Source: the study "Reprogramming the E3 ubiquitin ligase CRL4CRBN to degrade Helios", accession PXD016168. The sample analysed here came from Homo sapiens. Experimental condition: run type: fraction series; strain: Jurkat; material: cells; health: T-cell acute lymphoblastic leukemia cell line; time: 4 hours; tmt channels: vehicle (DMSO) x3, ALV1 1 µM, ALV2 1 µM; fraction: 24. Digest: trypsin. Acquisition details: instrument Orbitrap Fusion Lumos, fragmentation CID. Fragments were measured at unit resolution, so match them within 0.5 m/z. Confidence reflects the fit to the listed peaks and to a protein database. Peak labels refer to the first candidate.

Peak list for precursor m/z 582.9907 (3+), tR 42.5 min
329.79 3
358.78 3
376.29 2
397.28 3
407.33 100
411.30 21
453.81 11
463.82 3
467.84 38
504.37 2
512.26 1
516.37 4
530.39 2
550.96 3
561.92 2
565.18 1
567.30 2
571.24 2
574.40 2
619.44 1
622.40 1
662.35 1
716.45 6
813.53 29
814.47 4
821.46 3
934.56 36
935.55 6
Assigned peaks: y1 +K[+229.1629] (376.29); y2 +Q (504.37); y3 +D (619.44); y4 +P (716.45); y4(2+) (358.78); y5 +P (813.53); y5(2+) (407.33); y6(2+) +I (463.82); b3(2+) +[+229.1629]-YHQ (329.79); b4 +Y (821.46); b4(2+) (411.30); b5 +I (934.56); b5(2+) (467.84); b6(2+) +P (516.37); y5 isotope (814.47); b5 isotope (935.55)
Likeliest peptide: [+229.1629]-YHQYIPPDQK[+229.1629]
Estimated probability: 99%
PTMs: a TMT 6/10/11-plex tag on the N-terminus and a TMT 6/10/11-plex tag on K10 | Formula: C76[13C]8H125N17[15N]2O21 | Calculated mass: 1745.9507 Da | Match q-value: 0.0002 | Measured neutral mass: 1745.950 Da | Order taken from the database: Y1-Q3